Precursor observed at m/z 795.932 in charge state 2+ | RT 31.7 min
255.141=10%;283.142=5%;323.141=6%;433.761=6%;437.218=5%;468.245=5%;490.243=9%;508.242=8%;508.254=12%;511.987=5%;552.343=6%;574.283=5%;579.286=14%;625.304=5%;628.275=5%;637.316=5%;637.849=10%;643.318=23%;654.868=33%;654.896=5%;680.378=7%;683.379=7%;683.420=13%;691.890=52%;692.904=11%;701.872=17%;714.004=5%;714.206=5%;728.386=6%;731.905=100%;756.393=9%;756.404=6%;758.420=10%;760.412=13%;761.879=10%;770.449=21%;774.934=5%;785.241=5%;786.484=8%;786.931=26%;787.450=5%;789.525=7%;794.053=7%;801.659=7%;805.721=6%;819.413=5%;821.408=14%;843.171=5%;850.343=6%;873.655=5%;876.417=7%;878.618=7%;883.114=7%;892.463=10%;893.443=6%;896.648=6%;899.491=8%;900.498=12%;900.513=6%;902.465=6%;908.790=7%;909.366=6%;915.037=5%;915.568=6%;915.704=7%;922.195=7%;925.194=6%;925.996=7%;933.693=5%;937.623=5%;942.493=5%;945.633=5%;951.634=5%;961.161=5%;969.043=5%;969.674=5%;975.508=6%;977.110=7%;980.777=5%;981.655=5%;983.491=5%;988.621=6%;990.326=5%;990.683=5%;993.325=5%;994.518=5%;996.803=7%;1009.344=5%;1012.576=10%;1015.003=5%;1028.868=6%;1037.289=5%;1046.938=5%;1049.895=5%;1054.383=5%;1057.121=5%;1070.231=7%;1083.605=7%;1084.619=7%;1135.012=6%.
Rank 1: AGPGPGAALESPRQLLG (99%)
Mods: none
Chemical formula: C69H115N21O22
Calculated mass: 1589.8526 Da
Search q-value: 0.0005
Protein's organism: Mus musculus
Order not fixed by the main ion series: P5-G6, P12-L15
Peak identities: 731.905 [y15²⁺], 654.868 [y13²⁺], 786.931 [parent-H2O²⁺], 770.449 [y7], 701.872 [b15²⁺], 579.286 [b8], 821.408 [b10], 760.412 [y16²⁺], 683.420 [y6], 508.254 [b7], 1012.576 [y9], 758.420 [b16²⁺], 490.243 [b7-H2O], 899.491 [y8], 1083.605 [y10], 683.379 [y14²⁺], 437.218 [b6], 283.142 [b4]

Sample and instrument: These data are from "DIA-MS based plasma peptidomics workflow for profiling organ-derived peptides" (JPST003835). Species: Mus musculus. Recorded for this sample: material: kidney; extract: endogenous peptide extract. Digestion protocol: none (no protease). The mass spectrometer used for acquisition was timsTOF HT.